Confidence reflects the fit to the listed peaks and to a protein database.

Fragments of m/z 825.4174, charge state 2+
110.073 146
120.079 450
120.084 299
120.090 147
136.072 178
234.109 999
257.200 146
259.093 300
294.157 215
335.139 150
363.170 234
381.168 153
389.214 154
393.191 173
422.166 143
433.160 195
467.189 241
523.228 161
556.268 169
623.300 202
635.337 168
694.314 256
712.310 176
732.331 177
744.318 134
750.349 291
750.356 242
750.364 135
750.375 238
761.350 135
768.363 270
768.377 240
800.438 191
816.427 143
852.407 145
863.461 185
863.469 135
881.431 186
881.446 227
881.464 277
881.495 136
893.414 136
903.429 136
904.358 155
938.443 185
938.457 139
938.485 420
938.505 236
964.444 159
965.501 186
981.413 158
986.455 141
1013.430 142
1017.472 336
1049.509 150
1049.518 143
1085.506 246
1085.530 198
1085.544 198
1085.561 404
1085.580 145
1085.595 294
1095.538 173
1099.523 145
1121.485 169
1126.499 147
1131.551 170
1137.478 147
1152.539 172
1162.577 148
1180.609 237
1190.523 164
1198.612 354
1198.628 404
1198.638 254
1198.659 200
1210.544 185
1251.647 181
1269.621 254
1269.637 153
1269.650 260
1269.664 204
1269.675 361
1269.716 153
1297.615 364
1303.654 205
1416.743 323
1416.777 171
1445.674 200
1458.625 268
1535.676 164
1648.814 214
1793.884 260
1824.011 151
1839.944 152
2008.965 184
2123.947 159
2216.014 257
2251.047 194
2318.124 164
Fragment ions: 234.109: y2 +SQ, 1269.650: y12, 294.157: b3 +VGH, 768.363: b8, 881.446: b9 +I, 938.457: b10 +G, 1085.544: b11 +F, 1198.628: b12 +I, 1269.664: b13 +A, 635.337: b13++, 1416.743: b14 +F, 363.170: y3-H2O, 965.501: y9-H2O, 750.356: b8-H2O, 1180.609: b12-H2O, 1251.647: b13-H2O, 816.427: precursor-H2O++, 110.073: imm H, 120.079: imm F
Assignment: VGHSQGTTIGFIAFSQ, 99%
Modified residues: none | Mass error: -0.4 ppm | Matched intensity: 25% | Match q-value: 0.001 | Protein match: Lysosomal acid lipase/cholesteryl ester hydrolase (LIPA, P38571) | Taxon: Homo sapiens | Observed mass: 1648.820 Da

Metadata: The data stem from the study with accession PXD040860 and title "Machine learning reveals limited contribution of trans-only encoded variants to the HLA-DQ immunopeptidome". The analysed material came from Homo sapiens. Recorded for this sample: run type: fraction series; strain: IHW09052; material: HLA-homozygous B lymphoblastoid cells; medium: RPMI with 15% fetal bovine serum and sodium pyruvate; extract: HLA-DQ-bound peptides (SPVL3 antibody affinity eluate); fraction: RP-HPLC fraction 23. No protease digestion was performed before the peptides were measured. What were the spectra measured on? TripleTOF 5600.